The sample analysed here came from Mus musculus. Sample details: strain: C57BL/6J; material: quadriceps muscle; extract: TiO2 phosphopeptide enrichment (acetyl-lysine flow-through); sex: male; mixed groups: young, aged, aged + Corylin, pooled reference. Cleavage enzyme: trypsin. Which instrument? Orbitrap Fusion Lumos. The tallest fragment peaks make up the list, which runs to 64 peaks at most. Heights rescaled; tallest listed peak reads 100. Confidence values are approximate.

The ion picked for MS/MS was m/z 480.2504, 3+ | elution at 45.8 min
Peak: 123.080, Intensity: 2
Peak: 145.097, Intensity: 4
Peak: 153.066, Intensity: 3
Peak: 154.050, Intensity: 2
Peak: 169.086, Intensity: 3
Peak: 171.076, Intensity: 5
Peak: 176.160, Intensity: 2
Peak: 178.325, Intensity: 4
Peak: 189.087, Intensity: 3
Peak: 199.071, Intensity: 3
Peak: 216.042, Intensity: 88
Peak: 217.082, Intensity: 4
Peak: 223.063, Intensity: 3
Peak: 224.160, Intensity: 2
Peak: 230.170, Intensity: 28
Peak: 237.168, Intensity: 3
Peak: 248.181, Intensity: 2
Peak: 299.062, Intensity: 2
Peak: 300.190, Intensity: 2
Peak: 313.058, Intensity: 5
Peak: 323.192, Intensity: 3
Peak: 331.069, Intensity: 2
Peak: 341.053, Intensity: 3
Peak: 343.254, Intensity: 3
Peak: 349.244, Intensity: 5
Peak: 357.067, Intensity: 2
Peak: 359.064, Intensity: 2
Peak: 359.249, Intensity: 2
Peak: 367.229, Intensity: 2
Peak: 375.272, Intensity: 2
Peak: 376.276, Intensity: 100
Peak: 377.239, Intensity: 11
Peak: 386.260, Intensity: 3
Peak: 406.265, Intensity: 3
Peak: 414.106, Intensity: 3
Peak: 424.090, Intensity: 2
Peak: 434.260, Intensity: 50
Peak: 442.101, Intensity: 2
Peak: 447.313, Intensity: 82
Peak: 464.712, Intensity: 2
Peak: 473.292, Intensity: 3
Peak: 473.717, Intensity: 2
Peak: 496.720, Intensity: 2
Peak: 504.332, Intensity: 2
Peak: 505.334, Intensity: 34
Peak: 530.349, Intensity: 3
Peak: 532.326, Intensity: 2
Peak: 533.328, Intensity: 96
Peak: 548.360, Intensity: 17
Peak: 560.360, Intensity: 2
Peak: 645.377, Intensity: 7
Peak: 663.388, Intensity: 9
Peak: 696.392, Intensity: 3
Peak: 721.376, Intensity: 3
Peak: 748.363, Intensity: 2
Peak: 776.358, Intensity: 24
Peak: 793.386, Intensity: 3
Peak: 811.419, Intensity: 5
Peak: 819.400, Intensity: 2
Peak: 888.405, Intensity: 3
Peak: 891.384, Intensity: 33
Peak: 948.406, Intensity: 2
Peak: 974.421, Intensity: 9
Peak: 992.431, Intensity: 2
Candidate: [+229.1629]-FGVY[+79.9663]DTAK[+229.1629]
Match probability: 99%
Alternatives: none
Modified residues: a TMT 6/10/11-plex tag on the N-terminus, phosphorylation on Y4 and a TMT 6/10/11-plex tag on K8
Calculated mass: 1437.7311 Da
Share of listed intensity explained: 86%
Taxon: Mus musculus
Peptide ends: one end was not made by the enzyme
Order not shown by the fragments: none
Explained peaks: [(189.087, "DT-CO internal"), (199.071, "DT-H2O internal"), (216.042, "Y(ph) immonium"), (217.082, "DT internal"), (224.160, "y2 2+"), (230.170, "tag ion"), (323.192, "y4-H2O 2+"), (331.069, "Y[+79.9663]D-CO internal"), (349.244, "a1"), (359.064, "Y[+79.9663]D internal"), (359.249, "y1-NH3"), (376.276, "y1"), (377.239, "b1"), (406.265, "a2"), (434.260, "b2"), (447.313, "y2"), (505.334, "a3"), (530.349, "y3-H2O"), (533.328, "b3"), (548.360, "y3"), (645.377, "y4-H2O"), (663.388, "y4"), (748.363, "a4"), (776.358, "b4"), (888.405, "y5-H2O"), (891.384, "b5"), (974.421, "b6-H2O"), (992.431, "b6")]